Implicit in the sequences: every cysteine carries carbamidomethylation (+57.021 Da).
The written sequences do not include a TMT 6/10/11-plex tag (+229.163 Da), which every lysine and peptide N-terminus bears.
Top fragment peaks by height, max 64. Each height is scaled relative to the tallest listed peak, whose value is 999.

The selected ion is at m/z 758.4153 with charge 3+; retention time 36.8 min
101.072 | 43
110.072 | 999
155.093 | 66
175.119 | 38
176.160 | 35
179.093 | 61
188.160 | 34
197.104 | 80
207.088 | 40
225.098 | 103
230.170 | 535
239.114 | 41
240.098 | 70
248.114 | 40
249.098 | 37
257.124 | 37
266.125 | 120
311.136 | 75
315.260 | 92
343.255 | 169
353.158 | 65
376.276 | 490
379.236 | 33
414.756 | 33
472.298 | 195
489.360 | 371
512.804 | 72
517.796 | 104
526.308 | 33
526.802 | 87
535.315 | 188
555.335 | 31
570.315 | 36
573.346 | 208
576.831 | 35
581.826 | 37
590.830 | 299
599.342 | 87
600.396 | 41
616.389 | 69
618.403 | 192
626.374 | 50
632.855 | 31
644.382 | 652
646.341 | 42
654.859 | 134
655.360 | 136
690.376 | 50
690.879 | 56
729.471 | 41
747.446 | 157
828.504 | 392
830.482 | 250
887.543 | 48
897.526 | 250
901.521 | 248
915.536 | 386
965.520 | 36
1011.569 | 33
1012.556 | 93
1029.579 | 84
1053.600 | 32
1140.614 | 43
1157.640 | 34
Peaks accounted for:
101.072  Q immonium
110.072  H immonium
197.104  SH-CO internal
207.088  SH-H2O internal
225.098  SH internal
230.170  cleaved tag
257.124  QQ internal
266.125  HQ internal
315.260  a1
343.255  b1
353.158  SHQ internal
376.276  y1
472.298  b2
489.360  y2
517.796  b8-H2O²⁺
526.802  b8²⁺
555.335  b3-H2O
573.346  b3
581.826  b9-H2O²⁺
590.830  b9²⁺
600.396  y3-H2O
616.389  a4
618.403  y3
626.374  b4-H2O
644.382  b4
646.341  b10-NH3²⁺
654.859  b10²⁺
655.360  b10²⁺ M+1
690.376  b11²⁺
690.879  b11²⁺ M+1
747.446  y4
828.504  b6
830.482  y5-CH4SO
887.543  a7
897.526  b7-H2O
901.521  y6-CH4SO
915.536  b7
965.520  y6
1029.579  y7-CH4SO
1157.640  y8-CH4SO
Peptide call: LETAIASHQQAM[+15.9949]EELK
Estimated confidence: 0.99
Modifications: oxidation on M12 | Mass error: +4.5 ppm | Backbone bonds with an ion: 14 of 15 | Source protein: CAP-Gly domain-containing linker protein 1 (Clip1, Q922J3) | Position in protein: 580-595 | Protein's organism: Mus musculus | Precursor neutral mass: 2272.224 Da | Residues the ladder does not order: I5-A6

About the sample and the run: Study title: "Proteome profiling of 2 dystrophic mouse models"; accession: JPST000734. Source organism: Mus musculus. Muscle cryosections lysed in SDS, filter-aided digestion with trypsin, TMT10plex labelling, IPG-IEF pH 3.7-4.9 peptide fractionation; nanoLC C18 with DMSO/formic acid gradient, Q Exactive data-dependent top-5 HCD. Conditions of this sample: strain: C57BL/6 background; material: tibialis anterior muscle; health: mixed: healthy and Duchenne muscular dystrophy models; time: 80 weeks of age; multiplexed genotypes: wild type, mdx, mdx52 (3 mice each); fraction: IEF fraction 67. The protease used was trypsin. Instrument and fragmentation method: Q Exactive, HCD.